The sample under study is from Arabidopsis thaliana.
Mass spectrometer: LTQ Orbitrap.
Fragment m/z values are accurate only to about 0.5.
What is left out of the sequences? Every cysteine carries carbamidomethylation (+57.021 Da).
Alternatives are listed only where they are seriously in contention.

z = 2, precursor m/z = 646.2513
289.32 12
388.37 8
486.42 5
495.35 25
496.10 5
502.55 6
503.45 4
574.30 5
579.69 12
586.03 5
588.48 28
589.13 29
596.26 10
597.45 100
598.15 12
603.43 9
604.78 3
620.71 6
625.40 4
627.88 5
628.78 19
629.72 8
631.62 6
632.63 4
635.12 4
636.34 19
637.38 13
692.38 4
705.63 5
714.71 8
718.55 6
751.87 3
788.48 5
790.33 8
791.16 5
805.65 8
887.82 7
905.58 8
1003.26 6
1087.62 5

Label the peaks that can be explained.
289.32 [y2], 388.37 [y3], 495.35 [y9-H3PO4^2], 502.55 [y4], 574.30 [b5], 597.45 [p-H3PO4^2], 603.43 [y5], 692.38 [b7-H3PO4], 718.55 [y6], 788.48 [y7-NH3], 790.33 [b7], 791.16 [b7 13C], 805.65 [y7], 905.58 [b9-H3PO4], 1087.62 [y9]

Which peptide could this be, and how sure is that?
GFS[Phospho]DSDTNVNR (85%) or GFSDS[Phospho]DTNVNR (15%)